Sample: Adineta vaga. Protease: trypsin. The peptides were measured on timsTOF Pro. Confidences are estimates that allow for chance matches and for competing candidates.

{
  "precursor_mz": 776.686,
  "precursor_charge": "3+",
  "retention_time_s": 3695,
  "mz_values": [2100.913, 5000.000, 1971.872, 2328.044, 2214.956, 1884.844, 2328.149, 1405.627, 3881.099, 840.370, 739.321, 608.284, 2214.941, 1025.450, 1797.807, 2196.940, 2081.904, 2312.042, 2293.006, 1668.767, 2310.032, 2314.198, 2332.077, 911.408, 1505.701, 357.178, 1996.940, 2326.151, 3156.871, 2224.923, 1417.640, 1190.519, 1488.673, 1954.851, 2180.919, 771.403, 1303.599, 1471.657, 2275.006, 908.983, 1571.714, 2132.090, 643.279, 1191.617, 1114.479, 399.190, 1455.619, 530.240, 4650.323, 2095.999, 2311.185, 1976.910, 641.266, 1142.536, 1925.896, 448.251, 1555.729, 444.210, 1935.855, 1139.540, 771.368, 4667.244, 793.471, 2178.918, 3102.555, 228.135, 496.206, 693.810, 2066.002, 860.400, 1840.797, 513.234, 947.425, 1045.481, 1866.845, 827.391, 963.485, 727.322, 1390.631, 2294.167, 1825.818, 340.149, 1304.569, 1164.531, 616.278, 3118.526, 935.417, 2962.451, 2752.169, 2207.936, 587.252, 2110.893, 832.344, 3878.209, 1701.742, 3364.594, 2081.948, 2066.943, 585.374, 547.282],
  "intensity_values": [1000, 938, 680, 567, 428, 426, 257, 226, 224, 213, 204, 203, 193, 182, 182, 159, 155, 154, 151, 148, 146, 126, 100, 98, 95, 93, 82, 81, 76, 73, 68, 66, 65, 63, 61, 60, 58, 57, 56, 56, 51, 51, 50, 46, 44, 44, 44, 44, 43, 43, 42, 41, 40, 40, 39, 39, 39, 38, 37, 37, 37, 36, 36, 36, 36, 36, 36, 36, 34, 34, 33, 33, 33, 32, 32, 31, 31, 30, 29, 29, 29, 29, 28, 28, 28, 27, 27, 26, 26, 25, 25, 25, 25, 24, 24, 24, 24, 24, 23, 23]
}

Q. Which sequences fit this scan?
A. LNESSEYVHMLNATMC[+57.0215]ATTR
Match confidence: 99%

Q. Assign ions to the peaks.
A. 2100.913 (y18); 1971.872 (y17); 2328.044 (prec); 2214.956 (y19); 1884.844 (y16); 840.370 (y7); 739.321 (y6); 608.284 (y5); 1025.450 (y9); 1797.807 (y15); 2196.940 (y19-H2O); 1668.767 (y14); 911.408 (y8); 1505.701 (y13); 357.178 (b3); 1417.640 (b12); 1190.519 (b10); 1488.673 (b13); 1954.851 (y17-NH3); 1303.599 (b11); 1471.657 (b13-NH3); 1571.714 (b14-H2O); 530.240 (b9(2+)); 448.251 (y4); 444.210 (b4); 228.135 (b2); 1866.845 (y16-H2O); 340.149 (b3-NH3); 1164.531 (prec(2+)); 587.252 (b10-NH3(2+))